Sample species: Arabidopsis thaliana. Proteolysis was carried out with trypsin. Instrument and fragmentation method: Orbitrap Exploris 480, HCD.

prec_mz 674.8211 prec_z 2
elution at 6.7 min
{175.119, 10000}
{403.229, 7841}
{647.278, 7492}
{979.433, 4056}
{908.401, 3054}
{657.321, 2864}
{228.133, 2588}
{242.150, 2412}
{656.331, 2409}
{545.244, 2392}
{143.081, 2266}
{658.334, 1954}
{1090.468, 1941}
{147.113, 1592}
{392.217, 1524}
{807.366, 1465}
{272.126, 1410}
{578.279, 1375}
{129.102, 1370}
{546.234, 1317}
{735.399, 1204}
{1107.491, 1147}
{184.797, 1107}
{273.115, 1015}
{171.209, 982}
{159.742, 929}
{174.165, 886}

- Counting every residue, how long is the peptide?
  14 residues.

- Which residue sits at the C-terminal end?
  Lysine, i.e. K.

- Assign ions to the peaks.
  m/z 129.102: y1-H2O
m/z 143.081: b2
m/z 147.113: y1
m/z 242.150: b3
m/z 392.217: y4
m/z 545.244: y11-H2O++
m/z 578.279: y6
m/z 656.331: b7
m/z 908.401: y9
m/z 979.433: y10
m/z 1090.468: y11-NH3
m/z 1107.491: y11

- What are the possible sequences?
  1. AAVQATNDDASASK	99%

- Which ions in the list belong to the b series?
  b2, b3 and b7.